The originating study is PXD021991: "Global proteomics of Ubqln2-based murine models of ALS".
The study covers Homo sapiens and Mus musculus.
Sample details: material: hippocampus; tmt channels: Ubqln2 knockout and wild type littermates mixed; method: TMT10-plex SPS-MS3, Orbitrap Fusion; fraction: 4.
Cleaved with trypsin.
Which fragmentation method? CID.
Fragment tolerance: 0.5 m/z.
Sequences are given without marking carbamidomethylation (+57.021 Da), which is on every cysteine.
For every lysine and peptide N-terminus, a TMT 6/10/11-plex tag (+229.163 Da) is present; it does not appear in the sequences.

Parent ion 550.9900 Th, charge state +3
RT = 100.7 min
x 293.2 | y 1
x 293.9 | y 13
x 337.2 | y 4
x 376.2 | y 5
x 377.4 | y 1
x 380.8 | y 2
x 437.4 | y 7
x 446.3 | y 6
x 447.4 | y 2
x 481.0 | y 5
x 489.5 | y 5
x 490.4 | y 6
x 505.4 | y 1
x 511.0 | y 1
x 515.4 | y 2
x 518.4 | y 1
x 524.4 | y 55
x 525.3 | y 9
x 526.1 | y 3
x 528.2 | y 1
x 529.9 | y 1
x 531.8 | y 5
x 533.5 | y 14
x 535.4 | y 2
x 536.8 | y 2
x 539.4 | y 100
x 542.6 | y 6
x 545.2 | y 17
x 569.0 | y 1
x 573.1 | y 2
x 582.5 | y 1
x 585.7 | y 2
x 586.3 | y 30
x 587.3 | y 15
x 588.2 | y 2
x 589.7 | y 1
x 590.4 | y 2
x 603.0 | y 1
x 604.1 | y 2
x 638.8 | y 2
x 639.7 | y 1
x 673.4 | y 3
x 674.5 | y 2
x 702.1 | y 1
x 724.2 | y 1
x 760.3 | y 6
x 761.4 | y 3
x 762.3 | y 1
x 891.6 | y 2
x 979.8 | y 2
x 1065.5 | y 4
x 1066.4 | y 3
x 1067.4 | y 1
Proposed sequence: ATMASSLSSPLK
Estimated confidence: 99%
Runners-up: none
Formula: C66[13C]8H129N15[15N]2O22S | Calculated monoisotopic mass: 1649.9428 Da | Error: +3.3 ppm | Matched intensity: 47% | Bond coverage: 6 of 11 | Protein match: 480-kDa ankyrinG (Ank3, W6PPR4) | Measured neutral mass: 1649.948 Da | Residues whose order the peaks leave open: A1-A4, S5-L7
Ions assigned: 293.9 -> y3^2+ | 337.2 -> y4^2+ | 376.2 -> y1 | 446.3 -> b7^2+ | 489.5 -> y2 | 524.4 -> y8^2+ | 533.5 -> b9^2+ | 545.2 -> prec-H2O^3+ | 586.3 -> y3 | 587.3 -> y3 M+1 | 604.1 -> b4 | 673.4 -> y4 | 674.5 -> y4 M+1 | 1065.5 -> b9